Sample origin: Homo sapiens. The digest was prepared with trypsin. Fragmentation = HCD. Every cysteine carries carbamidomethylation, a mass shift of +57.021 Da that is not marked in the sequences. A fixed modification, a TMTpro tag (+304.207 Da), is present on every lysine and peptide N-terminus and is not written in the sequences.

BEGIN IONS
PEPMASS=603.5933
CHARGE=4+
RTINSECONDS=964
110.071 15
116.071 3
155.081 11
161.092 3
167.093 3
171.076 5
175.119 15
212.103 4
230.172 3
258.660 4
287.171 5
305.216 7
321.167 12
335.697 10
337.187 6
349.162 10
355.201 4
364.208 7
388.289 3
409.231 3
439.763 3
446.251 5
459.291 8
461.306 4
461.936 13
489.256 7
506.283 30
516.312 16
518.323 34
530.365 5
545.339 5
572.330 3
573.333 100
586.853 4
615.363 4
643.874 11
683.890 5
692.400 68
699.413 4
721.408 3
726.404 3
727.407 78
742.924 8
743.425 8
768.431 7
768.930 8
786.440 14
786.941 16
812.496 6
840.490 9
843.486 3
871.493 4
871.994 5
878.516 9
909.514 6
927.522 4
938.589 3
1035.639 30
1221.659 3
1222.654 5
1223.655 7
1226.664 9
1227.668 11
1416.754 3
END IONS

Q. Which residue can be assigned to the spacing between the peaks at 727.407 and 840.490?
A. The step is 113.083; leucine or isoleucine (L/I) has residue mass 113.084 and matches it.

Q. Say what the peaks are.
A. Imm-H at 110.071; GP internal at 155.081; y1 at 175.119; GGP internal at 212.103; intact tag at 305.216; PGGH internal at 349.162; PGLS internal at 355.201; y3 at 409.231; b2 at 459.291; y10^3+ at 461.936; y4-NH3 at 489.256; y4 at 506.283; b3 at 516.312; y6^2+ at 518.323; PK internal at 530.365; a4 at 545.339; b4 at 573.333; y7^2+ at 586.853; y8^2+ at 615.363; y9^2+ at 643.874; y10-NH3^2+ at 683.890; y10^2+ at 692.400; a6 at 699.413; b6 at 727.407; y11^2+ at 742.924; y11^2+ M+1 at 743.425; y12^2+ at 786.440; y12^2+ M+1 at 786.941; a7 at 812.496; b7 at 840.490; y14^2+ at 871.493; y14^2+ M+1 at 871.994; PGGHPK internal at 878.516; b8-H2O at 909.514; b8 at 927.522; y5 at 938.589; y6 at 1035.639; b12-H2O at 1221.659

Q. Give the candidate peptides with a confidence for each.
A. PGGGPGLSTPGGHPKPPHR
Confidence: confident